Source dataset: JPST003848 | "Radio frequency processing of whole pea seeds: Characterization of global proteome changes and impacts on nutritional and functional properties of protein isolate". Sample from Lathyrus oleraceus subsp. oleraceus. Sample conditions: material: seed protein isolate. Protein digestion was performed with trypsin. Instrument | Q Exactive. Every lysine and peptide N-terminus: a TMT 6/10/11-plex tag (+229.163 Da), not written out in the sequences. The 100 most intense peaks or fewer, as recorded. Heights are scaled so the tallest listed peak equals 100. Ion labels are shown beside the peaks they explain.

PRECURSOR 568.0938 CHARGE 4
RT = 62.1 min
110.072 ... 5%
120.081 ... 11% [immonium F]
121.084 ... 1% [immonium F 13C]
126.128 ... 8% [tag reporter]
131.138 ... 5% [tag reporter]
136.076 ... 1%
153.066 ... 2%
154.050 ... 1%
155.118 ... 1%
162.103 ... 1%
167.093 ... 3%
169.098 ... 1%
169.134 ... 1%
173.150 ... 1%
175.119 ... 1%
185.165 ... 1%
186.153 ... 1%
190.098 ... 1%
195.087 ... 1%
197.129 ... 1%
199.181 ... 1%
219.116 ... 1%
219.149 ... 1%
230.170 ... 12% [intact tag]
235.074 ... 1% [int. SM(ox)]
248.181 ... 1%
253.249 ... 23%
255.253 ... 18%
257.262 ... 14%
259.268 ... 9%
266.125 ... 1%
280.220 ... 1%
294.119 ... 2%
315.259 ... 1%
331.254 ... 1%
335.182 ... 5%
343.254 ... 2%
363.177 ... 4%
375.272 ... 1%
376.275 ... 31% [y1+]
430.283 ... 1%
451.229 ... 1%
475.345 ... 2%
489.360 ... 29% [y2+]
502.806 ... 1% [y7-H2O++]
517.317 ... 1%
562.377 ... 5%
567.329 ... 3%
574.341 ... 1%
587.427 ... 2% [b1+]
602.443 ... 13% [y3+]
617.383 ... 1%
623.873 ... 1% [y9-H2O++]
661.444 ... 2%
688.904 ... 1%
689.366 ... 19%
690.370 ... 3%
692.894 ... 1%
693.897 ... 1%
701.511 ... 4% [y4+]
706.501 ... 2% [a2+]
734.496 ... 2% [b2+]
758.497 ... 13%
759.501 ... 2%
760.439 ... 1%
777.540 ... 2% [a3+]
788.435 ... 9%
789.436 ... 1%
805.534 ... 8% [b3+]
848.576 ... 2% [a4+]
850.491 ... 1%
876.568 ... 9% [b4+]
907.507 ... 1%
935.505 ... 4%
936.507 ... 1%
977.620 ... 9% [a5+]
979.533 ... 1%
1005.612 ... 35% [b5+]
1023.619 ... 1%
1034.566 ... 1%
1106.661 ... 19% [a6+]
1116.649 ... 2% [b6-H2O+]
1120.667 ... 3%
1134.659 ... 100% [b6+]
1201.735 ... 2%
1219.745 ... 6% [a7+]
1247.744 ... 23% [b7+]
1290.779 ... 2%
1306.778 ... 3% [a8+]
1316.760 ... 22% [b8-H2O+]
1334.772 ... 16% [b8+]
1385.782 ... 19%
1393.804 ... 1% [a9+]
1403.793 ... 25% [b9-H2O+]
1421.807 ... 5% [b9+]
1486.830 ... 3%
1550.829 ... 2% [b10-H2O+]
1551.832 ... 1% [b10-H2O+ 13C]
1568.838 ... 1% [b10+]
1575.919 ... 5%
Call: KFAAEEISSM(ox)VLIK
Match confidence: 99%
Modified residues: oxidation on M10; Molecular formula: C95[13C]12H180N19[15N]3O28S; Precursor error: +3.9 ppm; Explained intensity: 66%; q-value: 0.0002; Observed mass: 2268.346 Da; Order not fixed by the main ion series: none
Another precursor seems to contribute: LSSGDVFVIPAGHPVSVK/4 at m/z 567.59, with 430.283 b2+, 475.345 y2+, 517.317 b3+, 562.377 y3+, 574.341 b4+, 661.444 y4+, 689.366 b5+, 758.497 y5+, 788.435 b6+, 935.505 b7+, 1023.619 y8+, 1034.566 b8+, 1120.667 y9+